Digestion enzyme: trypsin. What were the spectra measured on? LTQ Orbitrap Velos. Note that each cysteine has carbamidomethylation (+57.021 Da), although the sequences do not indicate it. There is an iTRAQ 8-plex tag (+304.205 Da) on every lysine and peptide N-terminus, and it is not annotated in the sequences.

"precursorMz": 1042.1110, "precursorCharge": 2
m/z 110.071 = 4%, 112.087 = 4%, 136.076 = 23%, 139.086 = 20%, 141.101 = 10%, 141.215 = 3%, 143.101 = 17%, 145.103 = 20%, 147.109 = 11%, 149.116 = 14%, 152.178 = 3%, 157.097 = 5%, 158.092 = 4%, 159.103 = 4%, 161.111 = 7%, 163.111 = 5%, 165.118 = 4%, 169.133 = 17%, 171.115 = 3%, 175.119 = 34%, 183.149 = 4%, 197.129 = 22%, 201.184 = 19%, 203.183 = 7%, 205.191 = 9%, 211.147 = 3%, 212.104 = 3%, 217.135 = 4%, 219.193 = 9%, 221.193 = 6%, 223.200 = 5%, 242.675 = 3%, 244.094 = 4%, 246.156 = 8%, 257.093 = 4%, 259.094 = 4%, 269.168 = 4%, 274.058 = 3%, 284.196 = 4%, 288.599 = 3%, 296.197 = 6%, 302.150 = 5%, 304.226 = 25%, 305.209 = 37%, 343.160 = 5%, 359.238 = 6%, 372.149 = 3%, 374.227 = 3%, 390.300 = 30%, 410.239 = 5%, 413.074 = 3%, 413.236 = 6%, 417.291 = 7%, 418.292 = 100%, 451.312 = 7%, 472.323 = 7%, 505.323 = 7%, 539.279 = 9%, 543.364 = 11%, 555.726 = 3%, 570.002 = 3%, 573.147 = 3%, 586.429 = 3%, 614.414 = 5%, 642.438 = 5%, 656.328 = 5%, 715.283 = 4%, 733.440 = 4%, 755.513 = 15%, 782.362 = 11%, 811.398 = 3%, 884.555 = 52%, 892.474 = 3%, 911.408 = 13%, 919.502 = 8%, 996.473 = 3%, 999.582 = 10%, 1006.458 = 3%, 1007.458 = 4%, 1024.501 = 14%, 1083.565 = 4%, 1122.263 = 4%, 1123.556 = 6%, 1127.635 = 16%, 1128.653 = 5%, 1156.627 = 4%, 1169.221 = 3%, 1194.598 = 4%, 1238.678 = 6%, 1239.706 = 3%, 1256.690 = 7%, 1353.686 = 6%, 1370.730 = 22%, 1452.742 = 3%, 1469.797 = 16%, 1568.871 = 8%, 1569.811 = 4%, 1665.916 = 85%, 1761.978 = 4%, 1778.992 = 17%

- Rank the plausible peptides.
  LPVVNEQDELVALIAR (99%)

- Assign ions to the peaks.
  y1 175.119
y2 246.156
y3 359.238
y4 472.323
y5 543.364
y6 642.438
y7 755.513
y8 884.555
y9 999.582
y10 1127.635
y11 1256.690
y12 1370.730
y13 1469.797
y14 1568.871
y15 1665.916
b1 418.292
b3 614.414
y1-NH3 158.092
y11-H2O 1238.678
y12-NH3 1353.686
a1 390.300
a3 586.429
internal-PV-CO 169.133
internal-PV 197.129
internal-NE 244.094
internal-LVA 284.196
internal-PVV 296.197
internal-VNE 343.160
internal-NEQ 372.149
internal-PVVN 410.239
internal-ELVA 413.236
internal-PVVNE 539.279
immonium R-NH3 112.087